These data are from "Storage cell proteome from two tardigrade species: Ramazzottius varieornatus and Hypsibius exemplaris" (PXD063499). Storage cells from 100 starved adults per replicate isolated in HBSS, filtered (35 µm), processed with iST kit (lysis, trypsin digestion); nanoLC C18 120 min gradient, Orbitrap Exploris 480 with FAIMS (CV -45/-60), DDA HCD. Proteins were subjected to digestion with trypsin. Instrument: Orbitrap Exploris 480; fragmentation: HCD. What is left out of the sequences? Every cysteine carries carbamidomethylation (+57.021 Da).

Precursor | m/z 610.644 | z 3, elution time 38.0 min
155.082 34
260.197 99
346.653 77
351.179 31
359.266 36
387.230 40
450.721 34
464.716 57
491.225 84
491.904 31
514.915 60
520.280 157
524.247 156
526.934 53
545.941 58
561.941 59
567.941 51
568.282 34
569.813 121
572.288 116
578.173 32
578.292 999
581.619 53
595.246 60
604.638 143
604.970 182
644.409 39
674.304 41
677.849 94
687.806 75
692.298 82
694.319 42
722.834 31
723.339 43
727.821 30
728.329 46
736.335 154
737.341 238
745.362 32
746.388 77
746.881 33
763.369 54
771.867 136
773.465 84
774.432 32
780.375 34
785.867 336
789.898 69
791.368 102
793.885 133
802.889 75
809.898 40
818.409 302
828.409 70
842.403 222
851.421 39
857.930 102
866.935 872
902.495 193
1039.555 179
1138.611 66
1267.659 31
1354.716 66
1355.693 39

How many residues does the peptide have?
Number of residues: 16.

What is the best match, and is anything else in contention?
PPGSHSEVHEEREVIK, near certain

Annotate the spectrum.
155.082 (internal PG) | 260.197 (y2) | 346.653 (b7^2) | 359.266 (y3) | 387.230 (y6^2) | 464.716 (b9^2) | 520.280 (y8^2) | 526.934 (y13^3) | 545.941 (y14^3) | 569.813 (y9^2) | 578.292 (y15^3) | 595.246 (internal PGSHSE) | 604.638 (p-H2O^3) | 604.970 (p-NH3^3) | 644.409 (y5) | 677.849 (y11^2) | 692.298 (b7) | 727.821 (b13-NH3^2) | 736.335 (b13^2) | 746.388 (y12^2) | 763.369 (a8) | 785.867 (b14^2) | 789.898 (y13^2) | 791.368 (b8) | 809.898 (y14-NH3^2) | 818.409 (y14^2) | 842.403 (b15^2) | 857.930 (y15-H2O^2) | 866.935 (y15^2) | 902.495 (y7) | 1039.555 (y8) | 1138.611 (y9) | 1267.659 (y10)